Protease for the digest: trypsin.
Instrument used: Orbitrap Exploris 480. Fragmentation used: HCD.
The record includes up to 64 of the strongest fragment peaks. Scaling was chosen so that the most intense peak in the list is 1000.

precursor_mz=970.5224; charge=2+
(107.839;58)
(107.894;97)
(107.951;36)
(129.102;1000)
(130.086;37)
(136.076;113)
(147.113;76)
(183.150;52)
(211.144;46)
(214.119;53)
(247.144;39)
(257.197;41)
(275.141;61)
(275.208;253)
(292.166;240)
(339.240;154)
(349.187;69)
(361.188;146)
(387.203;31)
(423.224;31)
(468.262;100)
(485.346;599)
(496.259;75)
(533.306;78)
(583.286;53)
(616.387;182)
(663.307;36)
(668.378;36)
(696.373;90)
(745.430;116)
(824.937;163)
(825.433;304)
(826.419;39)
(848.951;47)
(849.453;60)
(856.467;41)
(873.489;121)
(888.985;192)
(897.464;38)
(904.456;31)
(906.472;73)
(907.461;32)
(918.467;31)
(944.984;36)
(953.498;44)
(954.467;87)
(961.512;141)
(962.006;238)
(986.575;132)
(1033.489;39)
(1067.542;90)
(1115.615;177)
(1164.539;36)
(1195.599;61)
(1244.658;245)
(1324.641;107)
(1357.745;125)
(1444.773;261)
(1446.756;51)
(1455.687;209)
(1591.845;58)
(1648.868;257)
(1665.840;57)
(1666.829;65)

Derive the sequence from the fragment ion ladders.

The neutral mass calculated from the precursor m/z 970.5224 and charge 2+ is 1939.030 Da.

y ions in order from the C-terminus, measured from water plus a proton (19.018):
y1 147.113: +128.095 = K
y2 275.208: +128.095 = K
y4 485.346: +210.138 = a gap that fits L/I + P (order open)
y5 616.387: +131.041 = M
y6 745.430: +129.043 = E
y7 873.489: +128.059 = Q
y8 986.575: +113.086 = L/I
y9 1115.615: +129.040 = E
y10 1244.658: +129.043 = E
y11 1357.745: +113.087 = L/I
y12 1444.773: +87.028 = S
y13 1591.845: +147.072 = F
y14 1648.868: +57.023 = G
From the final y ion to the full peptide (MH+): 291.17 = a gap that fits K + Y (order open)

Take a proton (1.007) as the start and read the b series from the N-terminus:
b2 292.166: +291.159 = a gap that fits K + Y (order open)
b3 349.187: +57.021 = G
b4 496.259: +147.072 = F
b5 583.286: +87.027 = S
b6 696.373: +113.087 = L/I
b8 954.467: +258.094 = perhaps E + E
b9 1067.542: +113.075 = L/I
b10 1195.599: +128.057 = Q
b11 1324.641: +129.042 = E
b12 1455.687: +131.046 = M

Reading, N- to C-terminus: [gap 291.159]GFSLEELQEM[gap 210.138]KK (unresolved stretches are given as masses). Each L may be isoleucine.

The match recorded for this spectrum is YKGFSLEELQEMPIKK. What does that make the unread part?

The gap of 291.159 is YK, calculated 291.158.
The gap of 210.138 is PI, calculated 210.137.
Peptide mass: 1939.012 Da (calculated).

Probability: 99%
Peak assignments: 129.102 is y1-H2O, 130.086 is y1-NH3, 136.076 is immonium Y, 147.113 is y1, 183.150 is internal PI-CO, 211.144 is internal PI, 257.197 is y2-H2O, 275.141 is b2-NH3, 275.208 is y2, 292.166 is b2, 339.240 is internal PIK, 349.187 is b3, 468.262 is a4, 485.346 is y4, 496.259 is b4, 583.286 is b5, 616.387 is y5, 668.378 is a6, 696.373 is b6, 745.430 is y6, 824.937 is y14^2+, 825.433 is y14^2+ isotope, 856.467 is y7-NH3, 873.489 is y7, 888.985 is y15^2+, 897.464 is b15^2+, 954.467 is b8, 961.512 is p-H2O^2+, 962.006 is p-NH3^2+, 986.575 is y8, 1067.542 is b9, 1115.615 is y9, 1195.599 is b10, 1244.658 is y10, 1324.641 is b11, 1357.745 is y11, 1444.773 is y12, 1455.687 is b12, 1591.845 is y13, 1648.868 is y14